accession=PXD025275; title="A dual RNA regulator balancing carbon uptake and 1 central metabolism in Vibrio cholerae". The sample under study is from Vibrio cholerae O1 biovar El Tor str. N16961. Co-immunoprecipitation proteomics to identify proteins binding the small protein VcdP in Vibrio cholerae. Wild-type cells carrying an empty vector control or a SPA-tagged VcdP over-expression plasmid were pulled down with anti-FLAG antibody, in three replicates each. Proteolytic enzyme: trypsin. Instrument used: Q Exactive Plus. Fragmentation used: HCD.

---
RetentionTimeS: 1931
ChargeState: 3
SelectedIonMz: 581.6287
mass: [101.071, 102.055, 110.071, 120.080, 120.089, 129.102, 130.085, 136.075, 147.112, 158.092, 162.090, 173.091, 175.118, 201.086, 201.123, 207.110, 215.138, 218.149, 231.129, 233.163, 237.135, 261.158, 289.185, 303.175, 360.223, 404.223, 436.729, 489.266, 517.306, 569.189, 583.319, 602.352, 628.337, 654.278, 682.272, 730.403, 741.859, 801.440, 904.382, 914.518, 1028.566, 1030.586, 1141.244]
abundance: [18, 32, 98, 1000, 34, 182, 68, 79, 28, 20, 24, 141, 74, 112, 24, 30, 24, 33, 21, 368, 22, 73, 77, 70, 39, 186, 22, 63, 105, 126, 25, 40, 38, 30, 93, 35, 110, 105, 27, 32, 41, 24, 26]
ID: FLSDDHNIAQIEAAAK
Posterior probability: 99%
Modified residues: none | Molecular formula: C76H119N21O26 | Error: +0.4 ppm | Explained intensity: 72% | Bond coverage: 12 of 15 | Taxon: Vibrio cholerae | Measured neutral mass: 1741.864 Da
Fragment assignments:
120.080: imm F
233.163: a2
129.102: y1-H2O
173.091: internal-EA-CO
201.086: internal-EA
741.859: y14 2+
801.440: y8
110.071: imm H
289.185: y3
261.158: b2
130.085: y1-NH3
489.266: y5
1028.566: y10
602.352: y6
360.223: y4
730.403: y7
218.149: y2
914.518: y9
102.055: imm E
147.112: y1
583.319: y11 2+
201.123: y2-NH3
101.071: imm Q